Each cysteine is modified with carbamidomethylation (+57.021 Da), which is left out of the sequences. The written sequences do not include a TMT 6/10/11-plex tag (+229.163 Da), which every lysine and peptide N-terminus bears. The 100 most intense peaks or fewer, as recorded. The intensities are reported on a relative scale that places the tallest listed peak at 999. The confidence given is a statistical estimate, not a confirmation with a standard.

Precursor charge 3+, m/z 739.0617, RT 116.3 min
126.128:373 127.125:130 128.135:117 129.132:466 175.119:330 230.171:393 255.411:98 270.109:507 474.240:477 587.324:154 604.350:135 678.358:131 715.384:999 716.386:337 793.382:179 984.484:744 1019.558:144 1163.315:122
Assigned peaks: 126.128 reporter ion, 127.125 reporter ion, 128.135 reporter ion, 129.132 reporter ion, 175.119 y1, 230.171 tag ion, 270.109 internal PGD, 474.240 b2, 587.324 b3, 678.358 y5, 715.384 b4, 716.386 b4 iso1, 793.382 y6, 984.484 b7, 1019.558 y8
Hits:
1) EDIQPGDIVLIDQFIDR (high, 99%)
Elemental formula: C96[13C]4H160N23[15N]O32 | Precursor error: -4.6 ppm | Cleavages seen: 8 of 16 | Observed mass: 2214.163 Da

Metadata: Species of origin: Danio rerio. Experimental condition: material: testis; time: 21 days exposure. For digestion, trypsin was used. Which instrument? Q Exactive.